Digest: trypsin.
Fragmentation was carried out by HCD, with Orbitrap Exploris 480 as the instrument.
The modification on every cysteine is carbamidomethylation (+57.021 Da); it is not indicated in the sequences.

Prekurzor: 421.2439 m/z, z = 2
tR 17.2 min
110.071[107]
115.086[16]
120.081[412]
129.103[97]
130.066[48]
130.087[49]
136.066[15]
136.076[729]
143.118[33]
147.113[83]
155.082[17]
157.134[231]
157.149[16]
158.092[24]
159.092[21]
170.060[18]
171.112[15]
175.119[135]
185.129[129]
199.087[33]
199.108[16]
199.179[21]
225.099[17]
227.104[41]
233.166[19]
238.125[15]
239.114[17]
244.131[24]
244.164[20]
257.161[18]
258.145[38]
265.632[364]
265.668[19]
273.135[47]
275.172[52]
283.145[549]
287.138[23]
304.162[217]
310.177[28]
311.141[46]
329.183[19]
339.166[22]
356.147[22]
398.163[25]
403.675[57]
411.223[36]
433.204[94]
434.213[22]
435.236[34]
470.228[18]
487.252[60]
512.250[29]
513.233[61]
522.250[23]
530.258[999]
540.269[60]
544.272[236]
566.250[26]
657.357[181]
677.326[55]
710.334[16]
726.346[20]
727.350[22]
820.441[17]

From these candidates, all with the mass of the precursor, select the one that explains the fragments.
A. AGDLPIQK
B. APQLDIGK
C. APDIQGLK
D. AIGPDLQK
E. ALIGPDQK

The answer is ALIGPDQK, option E. b and y ions matched: 2 for A, 1 for B, 1 for C, 5 for D and 8 for E.

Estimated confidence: 0.98
Identified fragments:
mz,ion
129.103,y1-H2O
130.087,y1-NH3
147.113,y1
157.134,a2
185.129,b2
244.131,y4 2+
257.161,y2-H2O
258.145,y2-NH3
275.172,y2
329.183,y6 2+
470.228,y4-NH3
487.252,y4
544.272,y5
657.357,y6